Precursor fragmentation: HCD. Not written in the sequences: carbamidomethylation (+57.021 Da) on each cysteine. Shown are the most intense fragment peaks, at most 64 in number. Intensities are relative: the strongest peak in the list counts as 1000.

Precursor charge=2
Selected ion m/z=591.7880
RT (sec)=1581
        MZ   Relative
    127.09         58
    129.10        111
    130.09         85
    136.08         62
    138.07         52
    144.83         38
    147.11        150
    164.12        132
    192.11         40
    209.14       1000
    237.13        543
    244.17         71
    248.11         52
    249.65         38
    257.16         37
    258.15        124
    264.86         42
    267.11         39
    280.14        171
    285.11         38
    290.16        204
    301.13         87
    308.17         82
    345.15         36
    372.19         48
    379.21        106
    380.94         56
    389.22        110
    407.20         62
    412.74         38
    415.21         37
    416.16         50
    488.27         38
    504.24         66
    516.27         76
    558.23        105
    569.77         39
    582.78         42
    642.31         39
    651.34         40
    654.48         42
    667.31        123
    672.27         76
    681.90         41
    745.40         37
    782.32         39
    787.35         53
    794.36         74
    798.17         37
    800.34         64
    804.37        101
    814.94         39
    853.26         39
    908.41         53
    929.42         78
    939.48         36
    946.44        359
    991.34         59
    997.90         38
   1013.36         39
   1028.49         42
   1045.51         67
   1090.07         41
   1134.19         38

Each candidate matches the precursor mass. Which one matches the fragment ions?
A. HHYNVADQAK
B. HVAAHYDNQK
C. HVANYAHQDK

B = HVAAHYDNQK.

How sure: very high, 99%
Ion assignments: y1-H2O 129.10; y1-NH3 130.09; imm(Y) 136.08; y1 147.11; a2 209.14; b2 237.13; y2-H2O 257.16; y2-NH3 258.15; AAH internal 280.14; b3-H2O 290.16; HY internal 301.13; b3 308.17; y3-NH3 372.19; b4 379.21; y3 389.22; HYD internal 416.16; a5 488.27; y4 504.24; b5 516.27; precursor-H2O++ 582.78; y5 667.31; y6-NH3 787.35; b7 794.36; y6 804.37; b8 908.41; y8-NH3 929.42; y8 946.44; y9-NH3 1028.49; y9 1045.51